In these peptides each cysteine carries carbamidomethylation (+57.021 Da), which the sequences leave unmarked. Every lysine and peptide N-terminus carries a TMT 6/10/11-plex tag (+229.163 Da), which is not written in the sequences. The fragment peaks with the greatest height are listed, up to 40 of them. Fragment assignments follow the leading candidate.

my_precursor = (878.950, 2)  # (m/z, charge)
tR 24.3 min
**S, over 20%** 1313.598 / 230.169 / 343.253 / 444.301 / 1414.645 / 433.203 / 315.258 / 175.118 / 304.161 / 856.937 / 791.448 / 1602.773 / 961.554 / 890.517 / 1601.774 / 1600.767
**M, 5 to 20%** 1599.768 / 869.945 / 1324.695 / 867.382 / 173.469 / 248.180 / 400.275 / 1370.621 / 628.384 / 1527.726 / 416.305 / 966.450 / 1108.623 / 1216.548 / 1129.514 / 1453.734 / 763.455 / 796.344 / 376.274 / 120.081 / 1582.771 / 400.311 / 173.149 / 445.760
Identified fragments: y1 +R (175.118); y2 +E (304.161); y3 +E (433.203); y6 +FTD (796.344); y7 +A (867.382); y8 +V (966.450); y9 +Y (1129.514); y10 +S (1216.548); y11 +P (1313.598); y12 +T (1414.645); b1 +I (343.253); b2 +T (444.301); b4 +PS (628.384); b5 +Y (791.448); b6 +V (890.517); b7 +A (961.554); b8 +F (1108.623); b10 +TD (1324.695); b11 +E (1453.734); b12 +E (1582.771); a1 (315.258); a2 (416.305); a5 (763.455); prec-H2O++ (869.945); Imm-F (120.081); intact tag (230.169)
Assignment: ITPSYVAFTDEER [99%]
Mods: only the fixed ones
Matched intensity: 78%
Backbone bonds with an ion: 11 of 12
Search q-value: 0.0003
Protein's organism: Chaetomium thermophilum
Observed mass: 1755.885 Da
Order taken from the database: T9-D10

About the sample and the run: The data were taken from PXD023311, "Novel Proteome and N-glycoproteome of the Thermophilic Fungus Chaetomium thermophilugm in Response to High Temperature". The analysed material came from Thermochaetoides thermophila. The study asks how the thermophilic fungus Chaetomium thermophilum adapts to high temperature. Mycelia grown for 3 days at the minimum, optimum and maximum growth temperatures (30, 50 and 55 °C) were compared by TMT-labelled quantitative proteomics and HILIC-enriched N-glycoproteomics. Recorded for this sample: strain: CGMCC 3.17990; material: mycelium; medium: CCM medium; time: 3 days growth; temperature: 30, 50 and 55 °C mixed in one TMT set; fraction: 11. The protease used was trypsin. Fragmentation: HCD; instrument: Q Exactive Plus.